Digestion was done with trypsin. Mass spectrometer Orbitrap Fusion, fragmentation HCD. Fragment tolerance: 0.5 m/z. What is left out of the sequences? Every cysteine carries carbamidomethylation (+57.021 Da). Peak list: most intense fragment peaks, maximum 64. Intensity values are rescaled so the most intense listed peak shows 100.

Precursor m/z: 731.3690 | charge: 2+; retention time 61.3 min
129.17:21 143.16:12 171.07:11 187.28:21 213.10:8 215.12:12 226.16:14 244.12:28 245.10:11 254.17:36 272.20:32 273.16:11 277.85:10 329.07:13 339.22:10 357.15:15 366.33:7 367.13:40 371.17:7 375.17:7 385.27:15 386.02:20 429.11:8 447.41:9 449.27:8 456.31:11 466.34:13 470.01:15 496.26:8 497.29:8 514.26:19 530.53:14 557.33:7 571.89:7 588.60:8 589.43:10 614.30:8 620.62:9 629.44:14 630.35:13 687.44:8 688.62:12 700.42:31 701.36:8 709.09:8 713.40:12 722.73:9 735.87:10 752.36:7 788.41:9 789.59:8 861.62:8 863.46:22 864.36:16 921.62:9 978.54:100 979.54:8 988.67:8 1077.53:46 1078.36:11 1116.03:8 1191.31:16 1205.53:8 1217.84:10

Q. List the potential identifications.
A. GLTLVDYADQGPGR (near certain)

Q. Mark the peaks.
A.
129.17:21[?] 143.16:12[a2] 171.07:11[b2] 187.28:21[?] 213.10:8[?] 215.12:12[y2-NH3] 226.16:14[?] 244.12:28[a3] 245.10:11[?] 254.17:36[b3-H2O] 272.20:32[b3] 273.16:11[?] 277.85:10[?] 329.07:13[?] 339.22:10[?] 357.15:15[?] 366.33:7[?] 367.13:40[b4-H2O] 371.17:7[?] 375.17:7[?] 385.27:15[b4] 386.02:20[?] 429.11:8[?] 447.41:9[?] 449.27:8[?] 456.31:11[a5] 466.34:13[b5-H2O] 470.01:15[?] 496.26:8[y5-H2O] 497.29:8[y5-NH3] 514.26:19[y5] 530.53:14[?] 557.33:7[?] 571.89:7[?] 588.60:8[?] 589.43:10[?] 614.30:8[?] 620.62:9[?] 629.44:14[y6] 630.35:13[?] 687.44:8[?] 688.62:12[?] 700.42:31[y7] 701.36:8[y7 13C] 709.09:8[?] 713.40:12[?] 722.73:9[?] 735.87:10[?] 752.36:7[?] 788.41:9[?] 789.59:8[?] 861.62:8[?] 863.46:22[y8] 864.36:16[y8 13C] 921.62:9[?] 978.54:100[y9] 979.54:8[y9 13C] 988.67:8[?] 1077.53:46[y10] 1078.36:11[y10 13C] 1116.03:8[?] 1191.31:16[?] 1205.53:8[?] 1217.84:10[?]

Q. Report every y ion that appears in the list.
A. y5, y6, y7, y8, y9 and y10.

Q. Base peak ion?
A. m/z 978.54: y9, the last 9 residues (DYADQGPGR), charge 1+.

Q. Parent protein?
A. Adenylosuccinate synthase (BK022_06355, A0A1S1PBH2), residues 69 to 82.

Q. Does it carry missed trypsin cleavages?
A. Missed cleavages: none.